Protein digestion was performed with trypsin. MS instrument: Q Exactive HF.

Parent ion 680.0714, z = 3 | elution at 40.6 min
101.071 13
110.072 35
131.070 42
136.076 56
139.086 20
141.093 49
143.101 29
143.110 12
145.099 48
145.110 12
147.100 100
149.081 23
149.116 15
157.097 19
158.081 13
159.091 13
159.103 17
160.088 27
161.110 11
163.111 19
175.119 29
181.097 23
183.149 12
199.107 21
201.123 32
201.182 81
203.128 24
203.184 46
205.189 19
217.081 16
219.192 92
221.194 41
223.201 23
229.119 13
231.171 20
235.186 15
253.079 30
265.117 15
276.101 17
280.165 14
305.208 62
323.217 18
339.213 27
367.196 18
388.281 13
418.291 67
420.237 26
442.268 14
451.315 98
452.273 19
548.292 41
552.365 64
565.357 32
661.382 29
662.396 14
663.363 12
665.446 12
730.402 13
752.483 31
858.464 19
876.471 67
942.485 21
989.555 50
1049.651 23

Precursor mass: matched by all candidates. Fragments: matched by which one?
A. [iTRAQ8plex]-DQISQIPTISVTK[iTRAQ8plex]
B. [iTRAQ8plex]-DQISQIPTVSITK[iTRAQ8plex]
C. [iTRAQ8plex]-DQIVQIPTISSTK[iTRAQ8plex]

B, peptide [iTRAQ8plex]-DQISQIPTVSITK[iTRAQ8plex]. Matched ions (b and y): 8 for A, 10 for B and 5 for C.

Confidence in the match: 0.99
Matched peaks: 451.315: y1, 552.365: y2, 665.446: y3, 752.483: y4, 1049.651: y7, 420.237: b1, 548.292: b2, 661.382: b3, 876.471: b5, 989.555: b6, 730.402: b4-H2O, 858.464: b5-H2O, 442.268: internal ISQI, 101.071: immonium Q